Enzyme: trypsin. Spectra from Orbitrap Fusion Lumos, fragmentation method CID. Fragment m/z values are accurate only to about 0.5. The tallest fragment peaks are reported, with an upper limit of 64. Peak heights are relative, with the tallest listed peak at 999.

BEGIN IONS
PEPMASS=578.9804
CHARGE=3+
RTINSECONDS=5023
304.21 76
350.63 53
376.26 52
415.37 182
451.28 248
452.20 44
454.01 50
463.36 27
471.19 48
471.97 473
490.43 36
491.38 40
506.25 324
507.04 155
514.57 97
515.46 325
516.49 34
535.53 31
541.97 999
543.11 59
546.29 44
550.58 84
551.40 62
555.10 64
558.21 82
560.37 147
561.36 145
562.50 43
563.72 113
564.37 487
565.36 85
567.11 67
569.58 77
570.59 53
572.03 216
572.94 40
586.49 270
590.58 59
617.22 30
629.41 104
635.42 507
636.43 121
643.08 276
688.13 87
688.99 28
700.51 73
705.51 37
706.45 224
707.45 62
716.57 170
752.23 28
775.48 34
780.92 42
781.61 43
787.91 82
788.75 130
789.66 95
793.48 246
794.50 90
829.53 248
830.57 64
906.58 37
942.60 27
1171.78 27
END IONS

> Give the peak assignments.
m/z 304.21: y2
m/z 415.37: b7++
m/z 451.28: y3
m/z 452.20: y3 13C
m/z 454.01: y8++
m/z 471.97: b8++
m/z 506.25: b9-H2O++
m/z 515.46: b9++
m/z 541.97: b10-H2O++
m/z 546.29: y4-H2O
m/z 564.37: y4
m/z 565.36: y4 13C
m/z 586.49: b11++
m/z 629.41: b5
m/z 635.42: y5
m/z 636.43: y5 13C
m/z 643.08: b12++
m/z 700.51: b6
m/z 706.45: y6
m/z 716.57: b13++
m/z 775.48: y7-H2O
m/z 793.48: y7
m/z 794.50: y7 13C
m/z 829.53: b7
m/z 830.57: b7 13C
m/z 906.58: y8
m/z 942.60: b8
m/z 1171.78: b11

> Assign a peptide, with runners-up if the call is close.
1. (tmt)-TGGIAAELSAAIM(ox)ER, 0.99

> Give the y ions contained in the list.
y2, y3, y4, y5, y6, y7 and y8.

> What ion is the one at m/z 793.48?
The peak at m/z 793.48 belongs to y7, i.e. the last 7 residues (SAAIMER), charge 1+.

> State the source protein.
Pyruvate/2-oxoglutarate dehydrogenase complex dehydrogenase (E1) component (Synpcc7942_0143, Q31RZ4), residues 264 to 278 (not unique: other genes encoding it, 1).

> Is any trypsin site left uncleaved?
None were missed.